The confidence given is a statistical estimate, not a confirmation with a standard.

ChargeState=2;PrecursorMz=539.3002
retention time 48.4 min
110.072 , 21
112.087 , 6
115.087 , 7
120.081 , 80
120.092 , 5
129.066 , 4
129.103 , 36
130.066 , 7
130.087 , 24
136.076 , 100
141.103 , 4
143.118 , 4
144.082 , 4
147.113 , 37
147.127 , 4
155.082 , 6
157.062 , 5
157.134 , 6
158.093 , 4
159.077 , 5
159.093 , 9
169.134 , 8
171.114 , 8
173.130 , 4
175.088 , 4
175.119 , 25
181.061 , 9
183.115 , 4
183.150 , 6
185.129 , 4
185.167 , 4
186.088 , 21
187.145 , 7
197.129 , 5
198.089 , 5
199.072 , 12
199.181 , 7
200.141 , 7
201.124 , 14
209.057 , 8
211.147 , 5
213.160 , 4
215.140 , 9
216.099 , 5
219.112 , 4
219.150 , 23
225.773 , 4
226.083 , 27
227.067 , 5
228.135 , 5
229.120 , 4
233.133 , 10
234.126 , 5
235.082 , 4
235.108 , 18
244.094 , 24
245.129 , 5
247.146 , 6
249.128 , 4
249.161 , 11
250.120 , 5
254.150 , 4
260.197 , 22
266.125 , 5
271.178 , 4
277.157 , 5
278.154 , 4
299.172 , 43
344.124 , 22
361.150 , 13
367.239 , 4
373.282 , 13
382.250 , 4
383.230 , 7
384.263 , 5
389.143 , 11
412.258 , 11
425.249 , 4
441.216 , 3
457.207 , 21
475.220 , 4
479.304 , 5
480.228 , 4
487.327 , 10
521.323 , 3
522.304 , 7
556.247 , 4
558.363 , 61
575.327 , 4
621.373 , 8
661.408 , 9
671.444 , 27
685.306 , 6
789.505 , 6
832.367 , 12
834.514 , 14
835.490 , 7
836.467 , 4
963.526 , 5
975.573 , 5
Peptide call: ENYIANLLK
Confidence: 99%
Theoretical neutral mass: 1076.5866 Da | Error: -0.7 ppm | Share of listed intensity explained: 41% | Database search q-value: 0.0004
Peaks accounted for: 136.076 Y immonium, 558.363 y5, 299.172 internal-IAN, 147.113 y1, 129.103 y1-H2O, 671.444 y6, 226.083 b2-H2O, 130.087 y1-NH3, 244.094 b2, 260.197 y2, 834.514 y7, 373.282 y3, 412.258 internal-IANL, 389.143 b3-H2O, 487.327 y4, 216.099 a2, 227.067 b2-NH3

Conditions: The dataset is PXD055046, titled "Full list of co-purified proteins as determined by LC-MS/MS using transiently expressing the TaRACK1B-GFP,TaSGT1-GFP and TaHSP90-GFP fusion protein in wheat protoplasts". The specimen is from Triticum aestivum. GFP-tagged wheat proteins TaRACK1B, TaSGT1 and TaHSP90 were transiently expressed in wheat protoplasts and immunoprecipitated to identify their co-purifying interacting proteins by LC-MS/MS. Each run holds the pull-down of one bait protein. Cleavage enzyme: trypsin. Frag. method: HCD.